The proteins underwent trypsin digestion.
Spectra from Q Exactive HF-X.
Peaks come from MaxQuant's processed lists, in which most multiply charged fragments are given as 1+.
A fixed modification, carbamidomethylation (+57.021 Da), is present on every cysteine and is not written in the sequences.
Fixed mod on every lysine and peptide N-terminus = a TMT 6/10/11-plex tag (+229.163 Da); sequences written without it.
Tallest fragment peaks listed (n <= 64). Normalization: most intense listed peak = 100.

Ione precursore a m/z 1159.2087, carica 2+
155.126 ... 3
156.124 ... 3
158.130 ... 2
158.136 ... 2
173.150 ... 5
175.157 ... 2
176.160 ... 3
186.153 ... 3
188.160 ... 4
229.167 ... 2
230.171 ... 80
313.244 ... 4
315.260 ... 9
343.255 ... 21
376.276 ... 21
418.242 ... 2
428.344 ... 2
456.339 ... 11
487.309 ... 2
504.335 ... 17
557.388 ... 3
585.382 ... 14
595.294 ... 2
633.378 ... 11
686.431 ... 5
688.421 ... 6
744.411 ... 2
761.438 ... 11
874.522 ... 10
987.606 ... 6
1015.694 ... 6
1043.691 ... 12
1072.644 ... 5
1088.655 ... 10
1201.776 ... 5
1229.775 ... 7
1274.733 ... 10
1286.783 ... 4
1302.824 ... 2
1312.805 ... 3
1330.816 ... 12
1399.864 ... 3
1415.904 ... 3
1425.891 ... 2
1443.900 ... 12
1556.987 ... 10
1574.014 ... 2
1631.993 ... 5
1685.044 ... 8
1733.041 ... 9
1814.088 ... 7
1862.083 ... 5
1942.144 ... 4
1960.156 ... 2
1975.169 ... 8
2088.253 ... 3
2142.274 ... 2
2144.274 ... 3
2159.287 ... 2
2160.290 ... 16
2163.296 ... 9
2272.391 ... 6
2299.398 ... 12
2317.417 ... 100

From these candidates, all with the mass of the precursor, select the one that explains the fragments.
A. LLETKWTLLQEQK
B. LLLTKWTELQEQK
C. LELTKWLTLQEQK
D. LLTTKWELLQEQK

The peptide is LLETKWTLLQEQK (A). b and y ion matches: 24 for A, 14 for B, 20 for C and 19 for D.

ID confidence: 0.99
Interpreted peaks: 376.276 is y1, 504.335 is y2, 633.378 is y3, 761.438 is y4, 874.522 is y5, 987.606 is y6, 1088.655 is y7, 1274.733 is y8, 1631.993 is y9, 1733.041 is y10, 1862.083 is y11, 1975.169 is y12, 343.255 is b1, 456.339 is b2, 585.382 is b3, 686.431 is b4, 1043.691 is b5, 1229.775 is b6, 1330.816 is b7, 1443.900 is b8, 1556.987 is b9, 1685.044 is b10, 1814.088 is b11, 1942.144 is b12, 487.309 is y2-17, 744.411 is y4-17, 1312.805 is b7-18, 1425.891 is b8-18, 315.260 is a1, 428.344 is a2, 557.388 is a3, 1015.694 is a5, 1201.776 is a6, 1302.824 is a7, 1415.904 is a8, 2317.417 is p, 230.171 is tag ion